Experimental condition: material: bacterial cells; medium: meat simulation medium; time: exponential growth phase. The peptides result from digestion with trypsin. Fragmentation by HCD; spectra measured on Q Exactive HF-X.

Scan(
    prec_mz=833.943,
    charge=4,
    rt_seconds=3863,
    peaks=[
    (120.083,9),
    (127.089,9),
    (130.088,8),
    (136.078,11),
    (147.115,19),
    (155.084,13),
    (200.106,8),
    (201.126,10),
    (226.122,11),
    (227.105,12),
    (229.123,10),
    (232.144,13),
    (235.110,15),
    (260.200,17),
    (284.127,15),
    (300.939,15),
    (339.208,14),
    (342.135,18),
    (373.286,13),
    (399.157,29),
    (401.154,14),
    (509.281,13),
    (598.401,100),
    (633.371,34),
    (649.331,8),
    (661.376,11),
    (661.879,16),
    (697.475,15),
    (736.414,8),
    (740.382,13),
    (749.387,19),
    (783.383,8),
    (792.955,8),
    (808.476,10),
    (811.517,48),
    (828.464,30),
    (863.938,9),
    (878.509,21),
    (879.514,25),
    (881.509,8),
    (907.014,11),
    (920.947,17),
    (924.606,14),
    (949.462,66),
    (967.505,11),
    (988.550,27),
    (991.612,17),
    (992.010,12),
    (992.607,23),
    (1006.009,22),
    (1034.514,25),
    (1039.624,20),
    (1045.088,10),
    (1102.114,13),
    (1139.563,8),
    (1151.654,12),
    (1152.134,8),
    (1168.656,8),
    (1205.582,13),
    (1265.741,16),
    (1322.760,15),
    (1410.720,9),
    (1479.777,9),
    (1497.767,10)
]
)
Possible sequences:
  DFGGLYHVLHGTISPMDGIGPEDINVPQLLK (99%)
Mods: none | Calculated mass: 3331.6911 Da | Share of listed intensity explained: 69% | Bond coverage: 16 of 30 | Species: Brochothrix thermosphacta | Measured neutral mass: 3331.743 Da | Order not shown by the fragments: D1-H10, G11-T12, P15-D17, P21-E22, P27-Q28
Matched peaks: 598.401 y5, 949.462 b18 2+, 811.517 y7, 633.371 y11 2+, 399.157 internal-GPED, 1034.514 b20 2+, 1006.009 b19 2+, 1039.624 y9, 147.115 y1, 749.387 b14 2+, 342.135 internal-PED, 260.200 y2, 920.947 b17 2+, 661.879 y12 2+, 1265.741 y11, 1322.760 y12, 697.475 y6, 284.127 internal-GPE, 235.110 a2, 924.606 y8, 339.208 internal-PQL, 401.154 internal-PMDG, 155.084 internal-GP, 740.382 b14-H2O 2+, 373.286 y3, 1151.654 y10-NH3, 227.105 internal-PE, 136.078 Y immonium, 226.122 internal-PQ, 229.123 internal-DI, 201.126 internal-IS, 1497.767 b14, 1479.777 b14-H2O, 127.089 internal-GP-CO, 120.083 F immonium, 1410.720 b13, 1139.563 b10, 649.331 b12 2+, 130.088 y1-NH3